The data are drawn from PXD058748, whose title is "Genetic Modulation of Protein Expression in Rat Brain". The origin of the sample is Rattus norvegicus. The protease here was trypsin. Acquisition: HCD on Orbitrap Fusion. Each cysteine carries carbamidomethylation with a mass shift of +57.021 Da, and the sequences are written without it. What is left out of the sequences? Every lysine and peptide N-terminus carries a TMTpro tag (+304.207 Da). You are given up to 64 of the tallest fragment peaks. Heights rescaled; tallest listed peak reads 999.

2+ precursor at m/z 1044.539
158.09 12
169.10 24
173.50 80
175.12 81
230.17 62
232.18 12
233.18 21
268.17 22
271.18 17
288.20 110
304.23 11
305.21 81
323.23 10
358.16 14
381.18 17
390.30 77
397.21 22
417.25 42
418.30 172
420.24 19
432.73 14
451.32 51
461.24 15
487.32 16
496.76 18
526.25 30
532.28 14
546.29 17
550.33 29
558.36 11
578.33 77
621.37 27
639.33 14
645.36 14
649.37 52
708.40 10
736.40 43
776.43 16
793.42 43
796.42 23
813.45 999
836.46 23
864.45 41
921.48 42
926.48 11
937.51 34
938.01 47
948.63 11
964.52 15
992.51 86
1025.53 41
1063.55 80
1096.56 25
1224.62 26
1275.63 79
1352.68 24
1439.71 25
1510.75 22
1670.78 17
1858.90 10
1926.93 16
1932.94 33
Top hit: LCASGAGAAPDPAVEEIR
Posterior probability: 0.99
PTMs: only the fixed ones; Molecular formula: C82[13C]7H147N23[15N]2O30S; Share of listed intensity explained: 83%; Backbone bonds with an ion: 15 of 17; Protein: Cytosolic Fe-S cluster assembly factor NUBP1 (Nubp1, Q5I0L4); Position in protein: 30-47; Taxon: Rattus norvegicus; Measured neutral mass: 2087.063 Da; Order taken from the database: P10-D11, P12-A13
Fragment matches:
ion	m/z
y1+	175.12
y2+	288.20
y3+	417.25
y4+	546.29
y5+	645.36
y7+	813.45
y9+	1025.53
y10+	1096.56
y12+	1224.62
y14+	1352.68
y15+	1439.71
y16+	1510.75
y17+	1670.78
b1+	418.30
b2+	578.33
b3+	649.37
b4+	736.40
b5+	793.42
b6+	864.45
b7+	921.48
b8+	992.51
b9+	1063.55
b11+	1275.63
y1-NH3+	158.09
y2-NH3+	271.18
y7-NH3+	796.42
y13-H2O++	639.33
a1+	390.30
a2+	550.33
a3+	621.37
a4+	708.40
a6+	836.46
a8+	964.52
int(AP)	169.10
int(PAV)	268.17
int(VEE)	358.16
int(APDP)	381.18
int(PAVE)	397.21
int(PAVEE)	526.25
cleaved tag	305.21